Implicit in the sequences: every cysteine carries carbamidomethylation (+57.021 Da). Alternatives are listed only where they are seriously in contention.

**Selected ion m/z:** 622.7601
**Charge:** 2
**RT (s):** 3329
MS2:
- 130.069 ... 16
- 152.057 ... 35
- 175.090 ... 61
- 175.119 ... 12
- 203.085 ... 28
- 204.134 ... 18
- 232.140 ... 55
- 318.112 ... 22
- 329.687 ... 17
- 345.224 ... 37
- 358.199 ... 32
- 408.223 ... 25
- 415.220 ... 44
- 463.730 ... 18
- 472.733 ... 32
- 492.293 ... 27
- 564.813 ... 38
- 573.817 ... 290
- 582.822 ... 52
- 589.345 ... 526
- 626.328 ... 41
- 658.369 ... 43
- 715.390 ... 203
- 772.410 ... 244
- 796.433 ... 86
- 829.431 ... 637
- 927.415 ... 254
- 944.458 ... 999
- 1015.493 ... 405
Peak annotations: 175.119 [y1], 232.140 [y2], 345.224 [y3], 492.293 [y4], 589.345 [y5], 927.415 [y9], 203.085 [b2], 318.112 [b3], 658.369 [y6-H3PO4], 329.687 [y6-H3PO4++], 715.390 [y7-H3PO4], 358.199 [y7-H3PO4++], 772.410 [y8-H3PO4], 829.431 [y9-H3PO4], 415.220 [y9-H3PO4++], 944.458 [y10-H3PO4], 472.733 [y10-H3PO4++], 1015.493 [y11-H3PO4], 175.090 [a2]
Assignment: MADGGGS(ph)PFLGR
Match confidence: confident, 99%
Mods: phosphorylation on S7
Formula: C49H78N15O19PS
Monoisotopic mass: 1243.5057 Da
Bond coverage: 7 of 11
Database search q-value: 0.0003
Observed mass: 1243.506 Da

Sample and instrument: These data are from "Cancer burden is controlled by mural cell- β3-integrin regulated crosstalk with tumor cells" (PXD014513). The sample was obtained from Mus musculus. The study asks how beta3-integrin on mural cells (pericytes) controls paracrine crosstalk with tumor cells. Phosphoproteomes were compared between wild-type and beta3-integrin-null pericytes, and between B16F0 melanoma cells treated for 24 hours with conditioned medium from wild-type or beta3-integrin-null pericytes. Peptides were generated by digestion with trypsin. Instrument of acquisition: Q Exactive Plus.